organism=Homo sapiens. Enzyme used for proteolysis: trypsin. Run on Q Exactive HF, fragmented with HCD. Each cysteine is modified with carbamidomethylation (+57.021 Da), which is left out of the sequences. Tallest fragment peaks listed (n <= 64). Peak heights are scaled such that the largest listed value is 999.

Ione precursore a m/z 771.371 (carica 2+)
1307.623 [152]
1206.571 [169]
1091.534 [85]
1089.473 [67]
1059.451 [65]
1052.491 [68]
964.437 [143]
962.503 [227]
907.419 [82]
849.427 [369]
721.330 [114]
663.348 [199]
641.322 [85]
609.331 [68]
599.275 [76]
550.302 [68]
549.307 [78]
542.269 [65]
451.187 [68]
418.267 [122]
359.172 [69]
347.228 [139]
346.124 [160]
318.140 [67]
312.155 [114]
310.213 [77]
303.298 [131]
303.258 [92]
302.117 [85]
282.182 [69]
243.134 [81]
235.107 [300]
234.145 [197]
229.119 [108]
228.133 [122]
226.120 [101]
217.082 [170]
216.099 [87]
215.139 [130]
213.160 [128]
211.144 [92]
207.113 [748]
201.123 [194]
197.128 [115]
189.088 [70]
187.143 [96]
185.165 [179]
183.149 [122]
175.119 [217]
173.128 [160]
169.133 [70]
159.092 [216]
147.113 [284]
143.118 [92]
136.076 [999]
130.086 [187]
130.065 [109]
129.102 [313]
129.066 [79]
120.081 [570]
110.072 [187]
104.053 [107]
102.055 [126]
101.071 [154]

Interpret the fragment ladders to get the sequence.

Precursor m/z = 771.371, charge = 2+, neutral mass = 1540.727 Da.

y ions, from the C-terminus, starting at water plus a proton (19.018):
y1 147.113: +128.095 = K
y2 234.145: +87.032 = S
y3 347.228: +113.083 = L/I
y4 418.267: +71.039 = A
y5 549.307: +131.040 = M
y6 663.348: +114.041 = N
y7 849.427: +186.079 = W
y8 962.503: +113.076 = L/I
y9 1091.534: +129.031 = E
y10 1206.571: +115.037 = D
y11 1307.623: +101.052 = T
Whole peptide (MH+) minus the last y ion: 234.11 = tentatively A + Y, or F + S, or H + P, order unknown

b series | from N-terminus | start H+ (1.007):
b2 235.107: +234.100 = tentatively A + Y, or F + S, or H + P, order unknown
b4 451.187: +216.080 = tentatively D + T, or E + S, order unknown

That gives [gap 234.100]TDELWNMALSK; these steps do not settle the rest. Mass does not tell L from I, so L stands for either.

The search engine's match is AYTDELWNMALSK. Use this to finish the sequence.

234.100: AY, 234.100 by calculation
The whole peptide comes to 1540.723 Da, against 1540.727 measured.

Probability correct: 99%
Interpreted peaks: 136.08: imm. Y | 207.11: a2 | 849.43: y7 | 129.10: y1-H2O | 235.11: b2 | 147.11: y1 | 962.50: y8 | 159.09: imm. W | 663.35: y6 | 234.15: y2 | 201.12: int LS | 130.09: y1-NH3 | 217.08: int TD | 1206.57: y10 | 173.13: int LS-CO | 346.12: int TDE | 1307.62: y11 | 347.23: y3 | 215.14: int EL-CO | 102.06: imm. E | 418.27: y4 | 104.05: imm. M | 1091.53: y9 | 243.13: int EL | 549.31: y5 | 189.09: int TD-CO | 451.19: b4 | 318.14: b3-H2O